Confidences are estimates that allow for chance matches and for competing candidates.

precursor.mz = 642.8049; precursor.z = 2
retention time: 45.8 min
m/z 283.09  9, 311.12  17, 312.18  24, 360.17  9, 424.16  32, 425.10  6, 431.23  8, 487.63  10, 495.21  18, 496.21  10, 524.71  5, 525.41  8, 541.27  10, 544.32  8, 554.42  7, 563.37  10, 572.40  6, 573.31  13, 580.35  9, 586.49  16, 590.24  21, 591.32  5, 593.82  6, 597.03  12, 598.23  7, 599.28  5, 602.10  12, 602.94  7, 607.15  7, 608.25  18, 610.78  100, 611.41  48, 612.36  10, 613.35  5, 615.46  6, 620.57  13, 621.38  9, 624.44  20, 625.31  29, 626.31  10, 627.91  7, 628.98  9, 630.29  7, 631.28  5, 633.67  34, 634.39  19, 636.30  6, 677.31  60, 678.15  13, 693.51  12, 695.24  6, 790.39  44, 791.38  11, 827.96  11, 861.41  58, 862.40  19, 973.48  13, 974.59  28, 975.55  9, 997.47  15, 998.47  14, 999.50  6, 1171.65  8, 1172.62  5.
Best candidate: M[+15.9949]YLALSYDHR
Match probability: 99%
Elemental formula: C57H85N15O17S
Monoisotopic mass: 1283.5969 Da
Precursor mass error: -1.3 ppm
Share of listed intensity explained: 48%
Cleavages seen: 6 of 9
Stretches of unproven order: M1-Y2, Y7-D8, H9-R10
Identified fragments:
m/z 283.09  9 "a2", 311.12  17 "b2", 312.18  24 "y2", 360.17  9 "?", 424.16  32 "b3", 425.10  6 "b3 13C", 431.23  8 "y7²⁺", 487.63  10 "?", 495.21  18 "b4", 496.21  10 "?", 524.71  5 "?", 525.41  8 "?", 541.27  10 "?", 544.32  8 "?", 554.42  7 "?", 563.37  10 "?", 572.40  6 "y4-H2O", 573.31  13 "y4-NH3", 580.35  9 "a5", 586.49  16 "?", 590.24  21 "y4", 591.32  5 "?", 593.82  6 "?", 597.03  12 "?", 598.23  7 "?", 599.28  5 "?", 602.10  12 "?", 602.94  7 "?", 607.15  7 "?", 608.25  18 "b5", 610.78  100 "?", 611.41  48 "?", 612.36  10 "?", 613.35  5 "?", 615.46  6 "?", 620.57  13 "?", 621.38  9 "?", 624.44  20 "?", 625.31  29 "?", 626.31  10 "?", 627.91  7 "?", 628.98  9 "?", 630.29  7 "?", 631.28  5 "?", 633.67  34 "precursor-H2O²⁺", 634.39  19 "?", 636.30  6 "?", 677.31  60 "y5", 678.15  13 "y5 13C", 693.51  12 "?", 695.24  6 "b6", 790.39  44 "y6", 791.38  11 "y6 13C", 827.96  11 "?", 861.41  58 "y7", 862.40  19 "y7 13C", 973.48  13 "b8", 974.59  28 "y8", 975.55  9 "y8 13C", 997.47  15 "?", 998.47  14 "?", 999.50  6 "?", 1171.65  8 "?", 1172.62  5 "?".

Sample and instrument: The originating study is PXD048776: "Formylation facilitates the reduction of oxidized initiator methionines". The biological source of the sample is Escherichia coli. Proteins were subjected to digestion with trypsin. Precursor fragmentation: CID. Fragment masses are of low resolution, good to about 0.5 m/z.